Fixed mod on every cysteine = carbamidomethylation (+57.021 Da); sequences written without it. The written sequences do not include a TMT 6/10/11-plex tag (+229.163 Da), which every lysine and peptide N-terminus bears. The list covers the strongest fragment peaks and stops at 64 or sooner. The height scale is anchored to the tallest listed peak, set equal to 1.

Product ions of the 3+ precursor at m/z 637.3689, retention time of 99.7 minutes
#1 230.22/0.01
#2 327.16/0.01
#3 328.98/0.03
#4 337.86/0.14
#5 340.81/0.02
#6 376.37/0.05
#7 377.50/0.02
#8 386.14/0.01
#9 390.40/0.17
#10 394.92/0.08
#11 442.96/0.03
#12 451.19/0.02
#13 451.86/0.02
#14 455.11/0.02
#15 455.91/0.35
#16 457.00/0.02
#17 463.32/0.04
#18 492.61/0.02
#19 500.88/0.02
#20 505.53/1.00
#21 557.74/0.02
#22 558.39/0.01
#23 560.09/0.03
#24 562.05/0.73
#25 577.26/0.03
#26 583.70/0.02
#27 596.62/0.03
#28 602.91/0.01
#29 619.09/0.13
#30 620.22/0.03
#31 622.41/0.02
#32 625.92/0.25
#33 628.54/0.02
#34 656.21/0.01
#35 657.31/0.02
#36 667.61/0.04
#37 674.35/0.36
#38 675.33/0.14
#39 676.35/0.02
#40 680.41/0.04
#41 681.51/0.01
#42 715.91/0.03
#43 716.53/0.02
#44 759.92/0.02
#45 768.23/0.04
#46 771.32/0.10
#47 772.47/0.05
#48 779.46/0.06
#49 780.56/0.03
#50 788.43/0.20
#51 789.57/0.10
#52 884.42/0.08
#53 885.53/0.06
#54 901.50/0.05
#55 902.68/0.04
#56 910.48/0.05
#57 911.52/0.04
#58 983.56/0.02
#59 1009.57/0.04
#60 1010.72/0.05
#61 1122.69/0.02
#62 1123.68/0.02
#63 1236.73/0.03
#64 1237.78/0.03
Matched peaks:
y_1 +K	376.37
y_2 +S	463.32
y_3 +N	577.26
y_4 +P	674.35
y_4^2	337.86
y_5 +N	788.43
y_5^2	394.92
y_6 +L	901.50
b_5	680.41
b_6 +V	779.46
b_6^2	390.40
b_7 +M	910.48
b_7^2	455.91
b_8 +V	1009.57
b_8^2	505.53
b_9 +L	1122.69
b_9^2	562.05
b_10 +N	1236.73
b_10^2	619.09
b_11^2 +P	667.61
y_5-17	771.32
y_6-17	884.42
y_1 13C	377.50
y_4 13C	675.33
b_5 13C	681.51
y_5-17 13C	772.47
b_6 13C	780.56
y_5 13C	789.57
y_6-17 13C	885.53
y_6 13C	902.68
b_7 13C	911.52
Assignment: GPAPQVMVLNPNSK, 99%
Modified residues: only the fixed ones | Molecular formula: C79[13C]8H146N20[15N]2O23S | Monoisotopic mass: 1909.0861 Da | Mass error: -0.6 ppm | Matched intensity: 82% | Cleavages seen: 9 of 13 | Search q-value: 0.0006 | Source protein: T-complex protein 1 subunit gamma (PAPYR_254, A0ABQ8UV95) | Position in protein: 4-17

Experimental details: Biological source: Paratrimastix pyriformis. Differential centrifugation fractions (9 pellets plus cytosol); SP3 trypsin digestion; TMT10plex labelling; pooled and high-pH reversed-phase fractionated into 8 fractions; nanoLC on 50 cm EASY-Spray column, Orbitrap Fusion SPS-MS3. Sample details: material: cells; tmt channels: differential centrifugation subcellular fractions (LOPIT). Proteolytic enzyme: trypsin. Spectra from Orbitrap Fusion, fragmentation method CID. Fragment masses are of low resolution, good to about 0.5 m/z.